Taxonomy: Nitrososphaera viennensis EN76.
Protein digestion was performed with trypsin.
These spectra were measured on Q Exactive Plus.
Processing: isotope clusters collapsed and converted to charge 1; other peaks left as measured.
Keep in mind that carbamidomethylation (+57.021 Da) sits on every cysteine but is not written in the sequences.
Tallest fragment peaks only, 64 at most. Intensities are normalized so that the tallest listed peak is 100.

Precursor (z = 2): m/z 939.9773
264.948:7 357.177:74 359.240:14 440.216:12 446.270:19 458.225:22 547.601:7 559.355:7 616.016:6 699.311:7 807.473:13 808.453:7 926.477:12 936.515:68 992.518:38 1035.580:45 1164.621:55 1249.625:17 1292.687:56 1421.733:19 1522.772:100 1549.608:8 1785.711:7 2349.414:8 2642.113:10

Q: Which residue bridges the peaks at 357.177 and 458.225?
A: The distance between the peaks is 101.048, which fits the residue mass of threonine (T), 101.048.

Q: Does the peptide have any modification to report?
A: Negative.

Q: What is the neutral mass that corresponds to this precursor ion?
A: The calculation (m/z − 1.00728) × 2 returns 1877.940 Da.

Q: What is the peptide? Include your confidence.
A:
* NEITEQEVETFLSAIR [99%]

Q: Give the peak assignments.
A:
  357.177 b3+
  359.240 y3+
  440.216 b4-H2O+
  446.270 y4+
  458.225 b4+
  559.355 y5+
  807.473 y7+
  936.515 y8+
  1035.580 y9+
  1164.621 y10+
  1292.687 y11+
  1421.733 y12+
  1522.772 y13+

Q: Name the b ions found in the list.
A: b3 and b4.

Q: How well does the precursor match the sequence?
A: theoretical_mz=939.9758; error=+1.6 ppm.

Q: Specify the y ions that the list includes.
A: y3, y4, y5, y7, y8, y9, y10, y11, y12 and y13.